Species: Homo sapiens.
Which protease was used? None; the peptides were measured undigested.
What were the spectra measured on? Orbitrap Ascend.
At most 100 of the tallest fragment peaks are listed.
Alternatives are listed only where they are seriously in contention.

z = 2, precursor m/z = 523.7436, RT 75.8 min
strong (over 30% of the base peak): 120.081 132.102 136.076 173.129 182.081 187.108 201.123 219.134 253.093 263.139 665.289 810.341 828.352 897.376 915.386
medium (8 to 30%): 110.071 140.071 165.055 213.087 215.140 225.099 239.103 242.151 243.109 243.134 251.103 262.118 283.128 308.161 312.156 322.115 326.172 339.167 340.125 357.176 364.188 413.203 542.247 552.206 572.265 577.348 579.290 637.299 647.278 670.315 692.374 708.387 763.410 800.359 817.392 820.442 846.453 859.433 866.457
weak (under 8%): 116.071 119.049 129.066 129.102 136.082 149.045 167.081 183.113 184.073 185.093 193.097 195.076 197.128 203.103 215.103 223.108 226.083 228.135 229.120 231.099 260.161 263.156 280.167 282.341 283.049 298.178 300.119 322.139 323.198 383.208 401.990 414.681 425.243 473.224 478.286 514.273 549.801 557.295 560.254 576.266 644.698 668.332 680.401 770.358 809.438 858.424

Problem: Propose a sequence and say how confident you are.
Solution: DHSPDLYSL, 99%

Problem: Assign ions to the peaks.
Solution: 110.071 (imm H), 132.102 (y(1)), 136.076 (imm Y), 167.081 (SP-H2O internal), 185.093 (SP internal), 201.123 (y(2)-H2O), 213.087 (PD internal), 219.134 (y(2)), 223.108 (YS-CO internal), 225.099 (a(2)), 229.120 (DL internal), 251.103 (YS internal), 253.093 (b(2)), 300.119 (SPD internal), 322.115 (b(3)-H2O), 326.172 (PDL internal), 340.125 (b(3)), 364.188 (y(3)-H2O), 413.203 (SPDL internal), 414.681 (b(7)^2), 552.206 (b(5)), 576.266 (PDLYS internal), 647.278 (b(6)-H2O), 665.289 (b(6)), 800.359 (a(7)), 810.341 (b(7)-H2O), 828.352 (b(7)), 897.376 (b(8)-H2O), 915.386 (b(8))

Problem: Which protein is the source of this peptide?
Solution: Renin receptor (ATP6AP2, O75787), residues 206 to 214.